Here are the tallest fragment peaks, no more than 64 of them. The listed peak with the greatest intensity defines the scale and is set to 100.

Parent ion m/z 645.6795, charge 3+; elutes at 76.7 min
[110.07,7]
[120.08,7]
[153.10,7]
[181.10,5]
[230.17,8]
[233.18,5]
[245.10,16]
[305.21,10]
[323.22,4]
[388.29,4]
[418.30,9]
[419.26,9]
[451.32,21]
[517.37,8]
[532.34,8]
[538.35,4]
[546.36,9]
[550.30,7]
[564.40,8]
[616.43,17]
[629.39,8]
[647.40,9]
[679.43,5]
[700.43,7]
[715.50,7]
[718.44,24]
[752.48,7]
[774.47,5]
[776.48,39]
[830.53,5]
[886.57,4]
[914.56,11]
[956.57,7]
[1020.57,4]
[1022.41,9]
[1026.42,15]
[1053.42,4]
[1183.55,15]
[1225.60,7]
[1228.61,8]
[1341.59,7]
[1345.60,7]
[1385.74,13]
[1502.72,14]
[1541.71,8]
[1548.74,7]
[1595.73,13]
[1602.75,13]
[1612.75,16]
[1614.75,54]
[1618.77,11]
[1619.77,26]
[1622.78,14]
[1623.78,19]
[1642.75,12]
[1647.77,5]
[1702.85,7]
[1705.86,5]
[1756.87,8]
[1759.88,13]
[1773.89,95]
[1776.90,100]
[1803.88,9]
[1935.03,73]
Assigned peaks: 451.32 is y1+, 538.35 is y2+, 752.48 is y4+, 1385.74 is y9+, 419.26 is b1+, 550.30 is b2+, 1183.55 is b7+, 1935.03 is precursor+, 305.21 is whole tag
Best hit: (+304.21)-NMPWNVDTLSK(+304.21) plus a sodium ion in place of a proton (+21.982 Da), site not determined (toss-up, 40%)
Precursor neutral mass: 1934.017 Da

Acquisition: Sample origin: Rattus norvegicus. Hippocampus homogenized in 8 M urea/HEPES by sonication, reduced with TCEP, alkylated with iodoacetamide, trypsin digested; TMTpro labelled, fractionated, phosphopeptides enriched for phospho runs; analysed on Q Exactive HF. Experimental condition: material: hippocampus; time: aged (70 weeks old at start); tmt mix: ethanol gavage and water gavage rats; fraction: 11. Protein cleavage by trypsin. The experiment used Q Exactive HF as its mass spectrometer.